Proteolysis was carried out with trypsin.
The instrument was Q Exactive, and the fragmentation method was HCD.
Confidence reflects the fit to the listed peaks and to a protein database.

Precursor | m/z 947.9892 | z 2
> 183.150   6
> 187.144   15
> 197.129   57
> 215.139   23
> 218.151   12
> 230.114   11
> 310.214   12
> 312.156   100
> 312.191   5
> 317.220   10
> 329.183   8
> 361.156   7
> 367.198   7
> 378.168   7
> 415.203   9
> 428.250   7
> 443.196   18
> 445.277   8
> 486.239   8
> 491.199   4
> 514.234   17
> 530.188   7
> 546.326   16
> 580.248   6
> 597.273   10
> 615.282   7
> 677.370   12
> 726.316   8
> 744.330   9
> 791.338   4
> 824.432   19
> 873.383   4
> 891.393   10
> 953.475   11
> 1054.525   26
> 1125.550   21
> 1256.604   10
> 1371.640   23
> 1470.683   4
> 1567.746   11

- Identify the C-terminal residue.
  Lysine (K).

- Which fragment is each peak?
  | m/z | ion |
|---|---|
| 218.151 | y2+ |
| 317.220 | y3+ |
| 445.277 | y4+ |
| 546.326 | y5+ |
| 677.370 | y6+ |
| 824.432 | y7+ |
| 953.475 | y8+ |
| 1054.525 | y9+ |
| 1125.550 | y10+ |
| 1256.604 | y11+ |
| 1371.640 | y12+ |
| 1470.683 | y13+ |
| 1567.746 | y14+ |
| 215.139 | b2+ |
| 428.250 | y4-NH3+ |
| 197.129 | b2-H2O+ |
| 310.214 | b3-H2O+ |
| 187.144 | a2+ |
| 230.114 | int(TQ) |
| 312.156 | int(PVD) |
| 312.191 | int(TIP) |
| 329.183 | int(TQV) |
| 361.156 | int(MTQ) |
| 378.168 | int(TEF) |
| 443.196 | int(PVDM) |
| 514.234 | int(PVDMA) |
| 615.282 | int(PVDMAT) |

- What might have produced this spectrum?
  LTIPVDMATEFMTQVAK
Confidence: firm, 99%

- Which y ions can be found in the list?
  y2, y3, y4, y5, y6, y7, y8, y9, y10, y11, y12, y13 and y14.

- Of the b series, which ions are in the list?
  b2.